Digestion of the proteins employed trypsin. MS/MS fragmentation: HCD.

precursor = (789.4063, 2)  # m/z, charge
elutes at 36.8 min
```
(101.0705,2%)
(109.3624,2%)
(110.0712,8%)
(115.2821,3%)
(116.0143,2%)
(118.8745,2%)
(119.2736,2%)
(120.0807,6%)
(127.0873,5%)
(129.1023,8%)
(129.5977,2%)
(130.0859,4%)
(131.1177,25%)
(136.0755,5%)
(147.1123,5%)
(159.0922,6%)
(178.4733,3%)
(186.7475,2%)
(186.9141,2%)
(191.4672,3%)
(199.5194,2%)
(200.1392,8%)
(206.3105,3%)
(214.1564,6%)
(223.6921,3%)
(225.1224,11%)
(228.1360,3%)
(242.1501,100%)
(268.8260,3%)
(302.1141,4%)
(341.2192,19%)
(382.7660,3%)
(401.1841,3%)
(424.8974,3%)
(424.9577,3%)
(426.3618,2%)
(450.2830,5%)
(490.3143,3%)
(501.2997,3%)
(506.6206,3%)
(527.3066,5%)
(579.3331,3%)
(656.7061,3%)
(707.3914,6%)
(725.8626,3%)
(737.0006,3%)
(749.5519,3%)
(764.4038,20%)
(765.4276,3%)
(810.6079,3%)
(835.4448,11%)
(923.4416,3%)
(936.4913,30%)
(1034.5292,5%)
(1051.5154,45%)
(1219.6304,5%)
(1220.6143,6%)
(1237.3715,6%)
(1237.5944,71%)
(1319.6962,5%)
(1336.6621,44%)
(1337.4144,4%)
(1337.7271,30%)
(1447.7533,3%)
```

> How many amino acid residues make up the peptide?
Its length is 13 residues.

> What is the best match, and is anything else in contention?
LQVWDTAGQERFK (confidence 99%)

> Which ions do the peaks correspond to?
101.07 imm. Q; 120.08 imm. F; 129.10 y1-H2O; 130.09 y1-NH3; 147.11 y1; 159.09 imm. W; 200.14 internal QV-CO; 214.16 a2; 225.12 b2-NH3; 228.14 internal QV; 242.15 b2; 302.11 internal WD; 341.22 b3; 401.18 internal VWD; 450.28 y3; 527.31 b4; 579.33 y4; 707.39 y5; 764.40 y6; 835.44 y7; 936.49 y8; 1051.52 y9; 1237.59 y10; 1336.66 y11

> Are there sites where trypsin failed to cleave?
Uncut after R11; total 1.

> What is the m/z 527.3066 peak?
You are looking at b4 at m/z 527.3066, which corresponds to the first 4 residues (LQVW), charge 1+.